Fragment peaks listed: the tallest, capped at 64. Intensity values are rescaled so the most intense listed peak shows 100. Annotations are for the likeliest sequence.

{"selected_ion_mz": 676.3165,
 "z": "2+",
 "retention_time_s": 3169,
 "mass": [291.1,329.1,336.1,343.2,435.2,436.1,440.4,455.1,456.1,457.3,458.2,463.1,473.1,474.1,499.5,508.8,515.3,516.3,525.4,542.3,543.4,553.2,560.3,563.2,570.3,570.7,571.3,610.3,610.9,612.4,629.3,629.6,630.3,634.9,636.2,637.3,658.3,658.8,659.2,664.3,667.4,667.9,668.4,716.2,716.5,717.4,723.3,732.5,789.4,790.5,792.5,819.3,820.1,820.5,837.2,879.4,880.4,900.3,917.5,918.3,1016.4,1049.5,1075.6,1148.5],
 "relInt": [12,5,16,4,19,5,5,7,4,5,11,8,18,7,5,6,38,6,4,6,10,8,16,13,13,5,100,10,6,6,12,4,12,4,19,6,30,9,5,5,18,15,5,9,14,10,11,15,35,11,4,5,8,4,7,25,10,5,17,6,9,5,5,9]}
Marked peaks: y9 789.4, y7-NH3 658.3, b4 435.2, precursor-H2O^2 667.4, y10 917.5, y6 560.3, b3 336.1, y8 732.5, b5 563.2, y9 M+1 790.5, b12 1148.5, y11 1016.4, y10 M+1 918.3, y11^2 508.8, y6-H2O 542.3, y10-NH3 900.3, b4 M+1 436.1
Best match: GFMVQGGDPTGTGK 99%
Molecular formula: C57H90N16O20S
Error: -4.0 ppm
Backbone bonds with an ion: 6 of 13
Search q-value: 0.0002

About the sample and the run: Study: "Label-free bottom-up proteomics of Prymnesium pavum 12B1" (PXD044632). The sample under study is from Prymnesium parvum. The digestion used trypsin. The peptide ions were fragmented by CID; the mass spectrometer was Orbitrap Fusion. Low-resolution MS/MS; allow 0.5 m/z on fragment masses.